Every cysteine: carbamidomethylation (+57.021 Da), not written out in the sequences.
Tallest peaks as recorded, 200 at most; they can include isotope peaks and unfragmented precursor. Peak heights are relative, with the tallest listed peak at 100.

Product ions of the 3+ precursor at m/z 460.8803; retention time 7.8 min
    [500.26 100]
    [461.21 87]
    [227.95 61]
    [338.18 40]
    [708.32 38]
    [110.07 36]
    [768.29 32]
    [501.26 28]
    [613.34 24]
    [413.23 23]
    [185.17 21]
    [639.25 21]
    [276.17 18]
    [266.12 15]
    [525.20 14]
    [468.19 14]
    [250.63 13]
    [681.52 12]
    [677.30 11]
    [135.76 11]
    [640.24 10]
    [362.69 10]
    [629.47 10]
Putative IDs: {"HQSDGNEISHTR": "high"}
Elemental formula: C54H85N21O22
Mass error: +0.9 ppm
Matched intensity: 60%
Backbone bonds with an ion: 8 of 11
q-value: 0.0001
Fragment ions:
276.17  y2 +TR
413.23  y3 +H
500.26  y4 +S
250.63  y4²⁺
613.34  y5 +I
266.12  b2 +HQ
468.19  b4 +SD
525.20  b5 +G
639.25  b6 +N
768.29  b7 +E
362.69  y6-H2O²⁺
338.18  int. ISH
110.07  imm. H
501.26  y4 iso1

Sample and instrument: The study's record names Mus musculus and Heterocephalus glaber. Sample details: extract: in-gel tryptic digest. The peptides come from proteins digested with trypsin. Acquired on Orbitrap Exploris 480 with HCD.